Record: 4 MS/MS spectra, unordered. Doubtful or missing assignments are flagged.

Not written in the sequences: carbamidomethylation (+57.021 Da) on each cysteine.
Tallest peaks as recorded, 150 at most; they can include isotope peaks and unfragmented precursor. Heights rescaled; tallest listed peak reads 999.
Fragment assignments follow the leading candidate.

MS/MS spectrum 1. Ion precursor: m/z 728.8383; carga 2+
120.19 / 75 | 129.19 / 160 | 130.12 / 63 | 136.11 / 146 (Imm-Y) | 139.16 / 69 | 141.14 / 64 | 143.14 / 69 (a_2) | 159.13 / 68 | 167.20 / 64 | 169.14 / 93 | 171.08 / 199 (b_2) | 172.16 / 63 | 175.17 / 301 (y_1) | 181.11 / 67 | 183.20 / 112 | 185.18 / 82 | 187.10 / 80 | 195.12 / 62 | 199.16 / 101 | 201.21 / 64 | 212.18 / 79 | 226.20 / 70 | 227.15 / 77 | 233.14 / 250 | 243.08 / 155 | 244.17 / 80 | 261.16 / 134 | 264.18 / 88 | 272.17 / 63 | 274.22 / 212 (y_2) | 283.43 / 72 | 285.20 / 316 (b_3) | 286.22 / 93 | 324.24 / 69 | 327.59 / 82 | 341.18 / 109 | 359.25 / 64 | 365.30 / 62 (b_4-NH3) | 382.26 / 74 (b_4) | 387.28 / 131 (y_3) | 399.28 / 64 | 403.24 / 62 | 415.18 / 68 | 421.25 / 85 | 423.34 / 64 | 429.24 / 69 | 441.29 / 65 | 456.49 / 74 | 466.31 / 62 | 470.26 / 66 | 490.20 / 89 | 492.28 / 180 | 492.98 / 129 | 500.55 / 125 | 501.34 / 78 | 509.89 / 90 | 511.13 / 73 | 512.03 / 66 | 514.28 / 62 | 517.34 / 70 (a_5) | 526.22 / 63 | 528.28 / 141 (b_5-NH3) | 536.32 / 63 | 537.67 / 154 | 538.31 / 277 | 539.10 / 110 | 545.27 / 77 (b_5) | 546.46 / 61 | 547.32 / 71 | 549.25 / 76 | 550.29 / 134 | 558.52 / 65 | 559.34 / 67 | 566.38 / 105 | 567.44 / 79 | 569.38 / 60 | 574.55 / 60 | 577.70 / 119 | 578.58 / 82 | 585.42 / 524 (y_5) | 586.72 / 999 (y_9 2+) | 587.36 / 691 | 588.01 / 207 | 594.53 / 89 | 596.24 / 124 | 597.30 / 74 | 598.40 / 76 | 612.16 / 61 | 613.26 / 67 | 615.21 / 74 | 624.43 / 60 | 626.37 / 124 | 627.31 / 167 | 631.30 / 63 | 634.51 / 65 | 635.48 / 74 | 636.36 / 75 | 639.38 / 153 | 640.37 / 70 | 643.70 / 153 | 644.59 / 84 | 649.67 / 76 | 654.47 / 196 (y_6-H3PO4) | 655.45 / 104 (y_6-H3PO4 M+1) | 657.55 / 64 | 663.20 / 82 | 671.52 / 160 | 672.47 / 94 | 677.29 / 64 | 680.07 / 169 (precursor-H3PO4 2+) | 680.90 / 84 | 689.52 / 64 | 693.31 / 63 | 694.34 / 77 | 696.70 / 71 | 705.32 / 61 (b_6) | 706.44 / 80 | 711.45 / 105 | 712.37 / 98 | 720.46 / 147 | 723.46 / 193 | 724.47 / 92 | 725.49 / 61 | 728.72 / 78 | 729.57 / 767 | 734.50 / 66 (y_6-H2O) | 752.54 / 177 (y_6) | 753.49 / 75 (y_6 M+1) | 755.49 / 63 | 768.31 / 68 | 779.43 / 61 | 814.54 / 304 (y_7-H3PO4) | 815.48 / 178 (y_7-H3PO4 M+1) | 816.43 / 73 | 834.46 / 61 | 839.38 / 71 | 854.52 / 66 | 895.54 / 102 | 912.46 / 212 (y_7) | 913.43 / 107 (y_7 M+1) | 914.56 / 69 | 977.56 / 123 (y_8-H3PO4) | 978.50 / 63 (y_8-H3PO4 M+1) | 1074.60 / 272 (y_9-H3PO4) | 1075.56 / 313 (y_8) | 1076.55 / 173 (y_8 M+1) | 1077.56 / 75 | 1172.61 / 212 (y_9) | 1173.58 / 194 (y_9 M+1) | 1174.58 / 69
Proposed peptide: LGNPYCS[Phospho]PTLVR
Confidence: very strong, 98%
Protein's organism: Homo sapiens
Precursor neutral mass: 1455.662 Da

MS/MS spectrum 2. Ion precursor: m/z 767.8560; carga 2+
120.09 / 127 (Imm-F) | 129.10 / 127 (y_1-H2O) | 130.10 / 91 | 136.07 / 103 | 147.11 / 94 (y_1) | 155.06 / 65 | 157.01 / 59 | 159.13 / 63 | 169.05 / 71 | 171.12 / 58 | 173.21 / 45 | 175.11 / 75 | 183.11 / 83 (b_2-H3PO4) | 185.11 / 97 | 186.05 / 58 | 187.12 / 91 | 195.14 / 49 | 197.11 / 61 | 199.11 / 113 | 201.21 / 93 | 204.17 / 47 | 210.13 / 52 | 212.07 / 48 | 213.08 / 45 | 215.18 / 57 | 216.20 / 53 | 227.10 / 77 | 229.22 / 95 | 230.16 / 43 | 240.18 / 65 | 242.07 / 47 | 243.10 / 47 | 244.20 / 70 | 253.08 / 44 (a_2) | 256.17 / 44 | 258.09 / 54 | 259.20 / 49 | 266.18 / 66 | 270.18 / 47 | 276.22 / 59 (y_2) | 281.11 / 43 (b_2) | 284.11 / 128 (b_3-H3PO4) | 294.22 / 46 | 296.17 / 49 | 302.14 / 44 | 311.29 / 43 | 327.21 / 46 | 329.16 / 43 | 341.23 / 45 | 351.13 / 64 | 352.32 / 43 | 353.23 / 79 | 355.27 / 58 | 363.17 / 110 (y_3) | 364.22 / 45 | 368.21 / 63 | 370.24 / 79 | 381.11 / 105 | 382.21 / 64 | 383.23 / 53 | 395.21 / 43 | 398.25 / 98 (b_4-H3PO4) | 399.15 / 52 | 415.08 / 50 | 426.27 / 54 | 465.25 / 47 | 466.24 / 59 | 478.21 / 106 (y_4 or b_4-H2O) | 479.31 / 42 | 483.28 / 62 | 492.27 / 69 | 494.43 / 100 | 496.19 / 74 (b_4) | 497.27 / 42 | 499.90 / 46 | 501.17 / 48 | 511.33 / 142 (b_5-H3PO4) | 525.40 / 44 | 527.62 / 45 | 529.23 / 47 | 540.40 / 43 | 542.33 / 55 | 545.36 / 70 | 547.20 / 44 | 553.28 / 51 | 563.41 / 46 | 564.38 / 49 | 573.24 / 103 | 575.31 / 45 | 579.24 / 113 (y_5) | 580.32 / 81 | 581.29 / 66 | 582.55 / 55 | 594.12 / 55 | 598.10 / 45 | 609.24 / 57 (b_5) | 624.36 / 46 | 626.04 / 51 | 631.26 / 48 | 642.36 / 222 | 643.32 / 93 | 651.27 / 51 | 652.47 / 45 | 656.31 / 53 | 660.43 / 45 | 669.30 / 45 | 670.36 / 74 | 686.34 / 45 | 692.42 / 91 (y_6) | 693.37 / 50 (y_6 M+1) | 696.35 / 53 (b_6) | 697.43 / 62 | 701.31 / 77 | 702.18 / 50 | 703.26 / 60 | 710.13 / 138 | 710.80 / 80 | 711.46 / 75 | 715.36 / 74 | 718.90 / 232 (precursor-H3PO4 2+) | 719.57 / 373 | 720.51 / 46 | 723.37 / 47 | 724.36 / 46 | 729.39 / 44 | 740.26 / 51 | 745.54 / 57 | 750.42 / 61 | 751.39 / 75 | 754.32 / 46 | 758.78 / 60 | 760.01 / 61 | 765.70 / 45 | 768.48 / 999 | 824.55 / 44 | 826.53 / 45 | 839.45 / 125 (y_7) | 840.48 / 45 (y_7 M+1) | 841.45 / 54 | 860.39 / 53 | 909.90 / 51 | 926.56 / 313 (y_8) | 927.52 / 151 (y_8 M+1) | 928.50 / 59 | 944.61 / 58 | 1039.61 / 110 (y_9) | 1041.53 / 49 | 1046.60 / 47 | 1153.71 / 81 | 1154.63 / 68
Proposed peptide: S[Phospho]LTNLSFLTDSEK
Confidence: weak, 60%
Alternatives: SLT[Phospho]NLSFLTDSEK (weak, 40%)
The site of the modification is ambiguous.
Protein's organism: Homo sapiens
Precursor neutral mass: 1533.697 Da

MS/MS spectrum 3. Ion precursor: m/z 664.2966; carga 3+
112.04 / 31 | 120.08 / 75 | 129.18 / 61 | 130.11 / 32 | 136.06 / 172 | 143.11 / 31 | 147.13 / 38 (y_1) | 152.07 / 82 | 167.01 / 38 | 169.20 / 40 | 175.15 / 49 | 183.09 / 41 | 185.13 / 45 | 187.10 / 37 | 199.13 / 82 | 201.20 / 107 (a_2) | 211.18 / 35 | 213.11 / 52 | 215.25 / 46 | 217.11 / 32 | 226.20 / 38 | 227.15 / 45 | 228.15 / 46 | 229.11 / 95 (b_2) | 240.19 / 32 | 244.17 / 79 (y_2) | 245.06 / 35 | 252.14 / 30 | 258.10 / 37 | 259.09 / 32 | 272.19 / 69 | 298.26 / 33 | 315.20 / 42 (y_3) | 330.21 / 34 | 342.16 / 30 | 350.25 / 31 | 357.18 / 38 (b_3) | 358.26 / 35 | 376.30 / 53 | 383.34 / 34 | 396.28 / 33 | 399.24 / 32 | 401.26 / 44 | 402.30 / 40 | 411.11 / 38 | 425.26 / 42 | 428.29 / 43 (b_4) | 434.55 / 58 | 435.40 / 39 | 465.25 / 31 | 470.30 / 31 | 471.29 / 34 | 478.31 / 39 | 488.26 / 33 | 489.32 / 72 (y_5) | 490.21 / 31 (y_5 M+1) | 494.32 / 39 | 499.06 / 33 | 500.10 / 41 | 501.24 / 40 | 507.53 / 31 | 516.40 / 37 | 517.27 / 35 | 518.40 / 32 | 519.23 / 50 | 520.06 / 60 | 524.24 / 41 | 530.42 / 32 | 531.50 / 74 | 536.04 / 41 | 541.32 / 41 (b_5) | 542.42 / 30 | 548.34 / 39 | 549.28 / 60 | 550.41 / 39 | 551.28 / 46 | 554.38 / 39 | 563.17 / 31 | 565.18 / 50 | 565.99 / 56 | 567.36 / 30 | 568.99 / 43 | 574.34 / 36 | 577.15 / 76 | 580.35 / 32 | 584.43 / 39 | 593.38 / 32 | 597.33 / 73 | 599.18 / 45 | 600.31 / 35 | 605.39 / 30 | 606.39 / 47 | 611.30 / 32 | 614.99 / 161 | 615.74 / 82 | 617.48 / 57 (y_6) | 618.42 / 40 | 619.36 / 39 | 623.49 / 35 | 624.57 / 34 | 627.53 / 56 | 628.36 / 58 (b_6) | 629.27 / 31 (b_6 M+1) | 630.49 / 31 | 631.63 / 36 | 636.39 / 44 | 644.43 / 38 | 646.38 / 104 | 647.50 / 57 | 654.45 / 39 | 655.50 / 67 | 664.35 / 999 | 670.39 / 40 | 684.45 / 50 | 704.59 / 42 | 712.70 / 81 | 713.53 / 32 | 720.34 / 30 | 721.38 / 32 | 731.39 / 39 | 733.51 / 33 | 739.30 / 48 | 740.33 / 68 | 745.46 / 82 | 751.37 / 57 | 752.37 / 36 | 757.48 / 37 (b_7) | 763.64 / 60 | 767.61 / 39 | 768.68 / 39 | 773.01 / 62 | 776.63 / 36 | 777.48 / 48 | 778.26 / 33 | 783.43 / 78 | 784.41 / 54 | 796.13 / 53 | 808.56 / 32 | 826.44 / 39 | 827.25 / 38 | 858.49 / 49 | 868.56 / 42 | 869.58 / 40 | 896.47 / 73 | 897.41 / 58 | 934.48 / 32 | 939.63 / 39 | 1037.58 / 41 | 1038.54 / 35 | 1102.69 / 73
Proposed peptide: VEQALSEVAS[Phospho]S[Phospho]LQSSAPK
Confidence: moderate, 75%
Alternatives: VEQALSEVAS[Phospho]SLQS[Phospho]SAPK (very weak, 15%); VEQALSEVASS[Phospho]LQS[Phospho]SAPK (very weak, 10%)
The site of the modification is ambiguous.
Protein's organism: Homo sapiens
Precursor neutral mass: 1989.868 Da

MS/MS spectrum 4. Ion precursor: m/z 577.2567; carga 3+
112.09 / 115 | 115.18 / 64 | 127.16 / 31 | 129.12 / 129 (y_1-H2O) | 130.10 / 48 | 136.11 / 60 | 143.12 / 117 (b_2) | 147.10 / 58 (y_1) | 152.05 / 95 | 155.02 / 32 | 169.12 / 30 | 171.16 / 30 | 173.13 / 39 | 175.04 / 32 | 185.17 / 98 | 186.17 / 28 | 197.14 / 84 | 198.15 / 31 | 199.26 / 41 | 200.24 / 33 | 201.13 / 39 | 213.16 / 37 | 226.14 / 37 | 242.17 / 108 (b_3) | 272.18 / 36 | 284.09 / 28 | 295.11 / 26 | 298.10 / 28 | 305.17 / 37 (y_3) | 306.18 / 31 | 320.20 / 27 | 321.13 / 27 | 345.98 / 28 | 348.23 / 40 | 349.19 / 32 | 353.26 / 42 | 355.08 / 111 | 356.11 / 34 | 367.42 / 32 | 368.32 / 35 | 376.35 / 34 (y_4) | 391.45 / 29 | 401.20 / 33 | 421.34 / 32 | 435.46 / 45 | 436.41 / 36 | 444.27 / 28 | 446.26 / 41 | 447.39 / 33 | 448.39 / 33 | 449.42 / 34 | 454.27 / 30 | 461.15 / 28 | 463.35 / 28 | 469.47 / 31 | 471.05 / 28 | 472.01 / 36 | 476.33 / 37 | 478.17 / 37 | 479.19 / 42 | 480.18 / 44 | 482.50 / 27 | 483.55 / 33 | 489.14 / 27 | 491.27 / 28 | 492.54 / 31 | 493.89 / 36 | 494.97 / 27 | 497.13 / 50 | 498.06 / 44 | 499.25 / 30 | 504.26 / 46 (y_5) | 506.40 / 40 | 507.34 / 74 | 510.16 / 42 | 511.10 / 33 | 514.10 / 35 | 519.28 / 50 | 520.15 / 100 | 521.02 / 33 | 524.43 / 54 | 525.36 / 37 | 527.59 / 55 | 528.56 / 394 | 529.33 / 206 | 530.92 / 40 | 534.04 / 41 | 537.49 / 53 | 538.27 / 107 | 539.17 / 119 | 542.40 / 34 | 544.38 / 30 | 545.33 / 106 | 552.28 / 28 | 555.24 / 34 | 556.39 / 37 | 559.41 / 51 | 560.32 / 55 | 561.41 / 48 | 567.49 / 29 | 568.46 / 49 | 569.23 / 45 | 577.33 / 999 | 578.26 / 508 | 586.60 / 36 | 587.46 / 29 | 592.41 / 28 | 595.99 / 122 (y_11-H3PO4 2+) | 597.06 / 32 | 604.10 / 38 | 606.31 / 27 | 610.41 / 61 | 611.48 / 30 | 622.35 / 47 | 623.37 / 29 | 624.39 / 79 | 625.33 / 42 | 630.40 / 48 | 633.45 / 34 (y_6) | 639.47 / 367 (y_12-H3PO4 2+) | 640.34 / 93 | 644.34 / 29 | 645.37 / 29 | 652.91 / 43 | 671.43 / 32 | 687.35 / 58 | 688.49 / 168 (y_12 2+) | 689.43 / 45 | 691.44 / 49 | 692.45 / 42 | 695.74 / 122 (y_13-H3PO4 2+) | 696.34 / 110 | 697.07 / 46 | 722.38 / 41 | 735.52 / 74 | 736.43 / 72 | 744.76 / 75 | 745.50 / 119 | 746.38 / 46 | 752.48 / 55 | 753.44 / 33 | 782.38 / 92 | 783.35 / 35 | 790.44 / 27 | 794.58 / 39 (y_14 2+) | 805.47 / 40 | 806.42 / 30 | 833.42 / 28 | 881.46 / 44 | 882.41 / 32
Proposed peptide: AAVLSDS[Phospho]EDEEKASAK
Confidence: strong, 95%
Alternatives: AAVLS[Phospho]DSEDEEKASAK (very weak, 5%)
The site of the modification is ambiguous.
Protein's organism: Homo sapiens
Precursor neutral mass: 1728.748 Da

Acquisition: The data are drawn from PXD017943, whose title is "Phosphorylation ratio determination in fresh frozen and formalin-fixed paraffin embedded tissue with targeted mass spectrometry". Source species: Homo sapiens. Data were collected on Orbitrap Fusion Lumos. Fragments were measured at unit resolution, so match them within 0.5 m/z.